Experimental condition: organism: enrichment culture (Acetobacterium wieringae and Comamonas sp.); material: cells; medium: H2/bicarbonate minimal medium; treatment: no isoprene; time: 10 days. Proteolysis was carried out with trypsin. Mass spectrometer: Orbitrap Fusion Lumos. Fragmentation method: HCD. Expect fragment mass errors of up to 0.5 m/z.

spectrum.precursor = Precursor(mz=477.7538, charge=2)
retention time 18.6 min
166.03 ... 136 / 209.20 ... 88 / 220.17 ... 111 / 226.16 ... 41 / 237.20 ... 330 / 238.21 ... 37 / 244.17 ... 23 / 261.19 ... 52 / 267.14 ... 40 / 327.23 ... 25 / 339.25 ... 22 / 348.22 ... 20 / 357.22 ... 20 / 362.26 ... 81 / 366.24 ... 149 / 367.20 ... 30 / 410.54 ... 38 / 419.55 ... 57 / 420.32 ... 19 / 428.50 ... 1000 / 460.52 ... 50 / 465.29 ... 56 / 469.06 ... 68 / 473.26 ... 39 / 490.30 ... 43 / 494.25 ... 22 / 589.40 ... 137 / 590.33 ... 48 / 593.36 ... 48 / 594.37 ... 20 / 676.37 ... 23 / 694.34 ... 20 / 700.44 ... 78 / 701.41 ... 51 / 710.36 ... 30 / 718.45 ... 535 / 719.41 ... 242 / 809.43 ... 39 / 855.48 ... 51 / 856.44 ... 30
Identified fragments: a2 at 209.20, b2-17 at 220.17, b2 at 237.20, y2-17 at 244.17, y2 at 261.19, b3-18 at 348.22, y3 at 362.26, b3 at 366.24, b3+i at 367.20, y7^2 at 428.50, b4 at 465.29, y4-17 at 473.26, y4 at 490.30, y5 at 589.40, y5+i at 590.33, b5 at 593.36, b5+i at 594.37, b6-18 at 676.37, b6 at 694.34, y6-18 at 700.44, y6 at 718.45, y6+i at 719.41, y7 at 855.48, y7+i at 856.44
What it could be: {"VHEVQTNK": "secure, 99%"}
Modifications: none
Formula: C40H67N13O14
Error: +0.0 ppm
Share of listed intensity explained: 82%
Bonds covered: 6 of 7
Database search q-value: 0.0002
Neutral mass: 953.493 Da
Order taken from the database: N7-K8